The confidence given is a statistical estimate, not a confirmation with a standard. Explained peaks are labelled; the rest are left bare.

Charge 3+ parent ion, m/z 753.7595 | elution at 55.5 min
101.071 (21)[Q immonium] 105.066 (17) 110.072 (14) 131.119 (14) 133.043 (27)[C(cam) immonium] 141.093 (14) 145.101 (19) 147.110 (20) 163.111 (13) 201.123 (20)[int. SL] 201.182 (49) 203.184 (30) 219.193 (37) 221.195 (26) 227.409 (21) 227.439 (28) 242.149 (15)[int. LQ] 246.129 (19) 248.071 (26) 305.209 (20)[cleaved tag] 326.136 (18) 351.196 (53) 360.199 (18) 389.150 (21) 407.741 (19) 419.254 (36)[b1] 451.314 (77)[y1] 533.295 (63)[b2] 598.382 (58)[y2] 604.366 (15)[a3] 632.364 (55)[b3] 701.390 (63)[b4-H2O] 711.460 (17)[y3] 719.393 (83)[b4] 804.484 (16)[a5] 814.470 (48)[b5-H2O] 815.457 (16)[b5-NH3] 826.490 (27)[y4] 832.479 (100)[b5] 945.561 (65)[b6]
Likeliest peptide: [iTRAQ8plex]-NNVSLLQSC[Carbamidomethyl]IDLFK[iTRAQ8plex]
Confidence: 0.99
Modified residues: an iTRAQ 8-plex tag on the N-terminus, carbamidomethylation on C9 and an iTRAQ 8-plex tag on K14
Elemental formula: C86[13C]14H167N25[15N]2O29S
Calculated monoisotopic mass: 2258.2554 Da
Precursor error: +0.6 ppm
Matched intensity: 64%
Order not shown by the fragments: Q7-I10

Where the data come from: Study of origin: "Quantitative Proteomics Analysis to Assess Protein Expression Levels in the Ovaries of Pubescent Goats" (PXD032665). Organism of origin: Capra hircus. Sample details: strain: Anhui white goat; material: ovary; itraq mix: prepubertal and pubertal ovaries. Peptides were generated by digestion with trypsin. Data acquired on Q Exactive HF.